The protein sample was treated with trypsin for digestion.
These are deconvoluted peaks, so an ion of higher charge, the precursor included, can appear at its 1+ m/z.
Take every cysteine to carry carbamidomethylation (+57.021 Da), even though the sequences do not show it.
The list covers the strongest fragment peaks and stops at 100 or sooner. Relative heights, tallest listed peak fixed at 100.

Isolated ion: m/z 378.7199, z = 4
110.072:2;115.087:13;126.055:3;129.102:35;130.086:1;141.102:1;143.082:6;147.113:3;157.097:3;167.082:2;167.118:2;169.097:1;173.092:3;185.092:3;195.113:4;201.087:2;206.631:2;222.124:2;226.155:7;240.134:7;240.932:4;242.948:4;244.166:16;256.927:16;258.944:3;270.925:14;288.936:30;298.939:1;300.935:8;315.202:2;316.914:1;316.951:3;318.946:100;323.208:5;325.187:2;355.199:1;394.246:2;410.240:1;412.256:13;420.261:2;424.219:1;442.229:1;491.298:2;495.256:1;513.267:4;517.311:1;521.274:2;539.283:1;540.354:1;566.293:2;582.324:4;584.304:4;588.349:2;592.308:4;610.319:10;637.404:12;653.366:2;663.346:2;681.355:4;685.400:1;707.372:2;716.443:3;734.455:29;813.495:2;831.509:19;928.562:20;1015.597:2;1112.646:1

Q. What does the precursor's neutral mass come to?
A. 1510.850 Da, which is the difference m/z − 1.00728 multiplied by 4.

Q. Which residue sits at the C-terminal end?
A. Lysine [K].

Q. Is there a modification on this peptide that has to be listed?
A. No, there is none to report.

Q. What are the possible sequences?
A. AAEKPSPPPPKPAPK
Match probability: 99%
Other contenders: none

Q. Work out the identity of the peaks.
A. y1-H2O at 129.102; y7 at 734.455; y9 at 928.562; y8 at 831.509; y2 at 244.166; a2 at 115.087; y4 at 412.256; y6 at 637.404; y2-H2O at 226.155; b5-H2O 2+ at 240.134; b2 at 143.082; internal PPK at 323.208; b6 at 584.304; b7 at 681.355; y1 at 147.113; b7-H2O at 663.346; internal PPKPA at 491.298; y10 at 1015.597; y4-H2O at 394.246; b6-H2O at 566.293; y4 2+ at 206.631; internal PPPK at 420.261; internal PPPKPA at 588.349; a7 at 653.366; y3 at 315.202; internal KPSP at 410.240; y5 at 540.354; y1-NH3 at 130.086; y13 2+ at 685.400; internal EKP at 355.199; y11 at 1112.646; internal PPPPK at 517.311; internal EKPS at 442.229

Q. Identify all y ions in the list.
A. y1, y2, y3, y4, y5, y6, y7, y8, y9, y10, y11 and y13.

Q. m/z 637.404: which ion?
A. Assignment for m/z 637.404: y6, i.e. the last 6 residues (PKPAPK), charge 1+.

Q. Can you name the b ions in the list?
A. b2, b6 and b7.

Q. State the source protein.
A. SFRICE_000186 (SFRICE_000186, A0A2H1W1R2, Spodoptera frugiperda), residues 638 to 652 (other genes whose proteins hold it: 1).